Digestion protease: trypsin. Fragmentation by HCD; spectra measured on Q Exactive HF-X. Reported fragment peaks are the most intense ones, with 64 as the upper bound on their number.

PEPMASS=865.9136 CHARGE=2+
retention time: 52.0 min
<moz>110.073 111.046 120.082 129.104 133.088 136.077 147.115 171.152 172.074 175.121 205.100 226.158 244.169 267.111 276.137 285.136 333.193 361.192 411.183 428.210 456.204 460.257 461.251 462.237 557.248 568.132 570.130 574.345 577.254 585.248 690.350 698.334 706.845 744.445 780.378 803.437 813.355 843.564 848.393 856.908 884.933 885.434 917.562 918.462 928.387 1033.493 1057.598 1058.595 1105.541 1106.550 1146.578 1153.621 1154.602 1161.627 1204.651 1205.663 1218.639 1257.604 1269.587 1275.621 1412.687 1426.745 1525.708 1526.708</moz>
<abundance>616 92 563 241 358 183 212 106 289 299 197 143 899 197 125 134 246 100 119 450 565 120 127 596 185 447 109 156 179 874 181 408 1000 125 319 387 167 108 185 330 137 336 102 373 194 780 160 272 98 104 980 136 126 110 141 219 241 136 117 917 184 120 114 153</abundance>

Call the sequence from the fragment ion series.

Precursor neutral mass is 1729.813 Da (m/z 865.9136, charge state 2+).

Starting from water plus a proton (19.018), the y series reads from the C-terminus:
y1 175.121: +156.103 = R
y3 333.193: +158.072 = a gap that fits A + S, or G + T (order open)
y4 462.237: +129.044 = E
y6 690.350: +228.113 = a gap that fits D + L/I, or E + V, or M + P (order open)
y7 803.437: +113.087 = L/I
y8 918.462: +115.025 = D
y9 1033.493: +115.031 = D
y10 1146.578: +113.085 = L/I
y11 1275.621: +129.043 = E
y12 1412.687: +137.066 = H
MH+ minus the last y ion: 318.13 = a stretch of undetermined residues

b ladder as read from the N-terminus, with a proton (1.007) as the base:
b2 172.074: +171.067 = a gap that fits G + N (order open)
b4 456.204: +284.130 = a gap that fits F + H (order open)
b5 585.248: +129.044 = E
b6 698.334: +113.086 = L/I
b7 813.355: +115.021 = D
b8 928.387: +115.032 = D
b 1269.587: +341.200 = a stretch of undetermined residues

b 172.074 plus y 1412.687 differs from the neutral mass plus two protons by 147.07 = F

These singly charged ions give only part of the sequence: {171.067}FHELDDL{228.113}E{158.072}R. Each L may be isoleucine.

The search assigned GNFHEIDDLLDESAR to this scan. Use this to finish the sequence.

171.067 Da is GN, whose residues add up to 171.064.
228.113 Da is LD, whose residues add up to 228.111.
158.072 Da is SA, whose residues add up to 158.069.
The whole peptide comes to 1729.791 Da, against 1729.813 measured.

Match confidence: 99%
Peaks accounted for: immonium H = 110.073; immonium F = 120.082; b_2 = 172.074; y_1 = 175.121; int HE = 267.111; int FH = 285.136; y_3 = 333.193; a_4 = 428.210; b_4 = 456.204; y_4 = 462.237; b_5 = 585.248; y_6 = 690.350; b_6 = 698.334; y_12++ = 706.845; y_13++ = 780.378; y_7 = 803.437; b_7 = 813.355; p-H2O++ = 856.908; y_8 = 918.462; b_8 = 928.387; y_9 = 1033.493; y_10 = 1146.578; y_11-H2O = 1257.604; b_11 = 1269.587; y_11 = 1275.621; y_12 = 1412.687